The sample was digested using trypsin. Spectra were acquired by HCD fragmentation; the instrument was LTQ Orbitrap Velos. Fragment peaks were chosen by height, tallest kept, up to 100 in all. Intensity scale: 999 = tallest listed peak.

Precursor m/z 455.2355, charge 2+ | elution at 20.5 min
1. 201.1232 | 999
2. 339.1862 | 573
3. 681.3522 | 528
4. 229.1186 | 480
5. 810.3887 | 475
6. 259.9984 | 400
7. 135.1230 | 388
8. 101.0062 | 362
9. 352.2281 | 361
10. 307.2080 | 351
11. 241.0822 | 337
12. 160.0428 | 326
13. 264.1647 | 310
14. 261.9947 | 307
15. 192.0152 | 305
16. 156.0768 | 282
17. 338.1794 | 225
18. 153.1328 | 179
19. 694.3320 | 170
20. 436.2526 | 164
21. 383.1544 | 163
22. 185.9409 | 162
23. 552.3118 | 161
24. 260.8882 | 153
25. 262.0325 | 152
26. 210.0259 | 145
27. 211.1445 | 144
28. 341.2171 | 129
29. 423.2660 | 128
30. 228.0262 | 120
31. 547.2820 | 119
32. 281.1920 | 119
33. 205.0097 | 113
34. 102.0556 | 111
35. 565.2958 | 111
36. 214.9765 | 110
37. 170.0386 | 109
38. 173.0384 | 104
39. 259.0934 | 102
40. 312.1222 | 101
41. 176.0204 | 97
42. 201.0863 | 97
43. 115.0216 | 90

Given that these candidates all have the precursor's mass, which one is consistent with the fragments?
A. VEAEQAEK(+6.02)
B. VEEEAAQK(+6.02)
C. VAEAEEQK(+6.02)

B (VEEEAAQK(+6.02)).

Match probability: 0.99
Fragment ions: {"201.1232": "a2", "681.3522": "y6", "229.1186": "b2", "810.3887": "y7", "135.1230": "y1-H2O", "352.2281": "y3", "264.1647": "y2-NH3", "153.1328": "y1", "552.3118": "y5", "423.2660": "y4", "281.1920": "y2", "102.0556": "imm E"}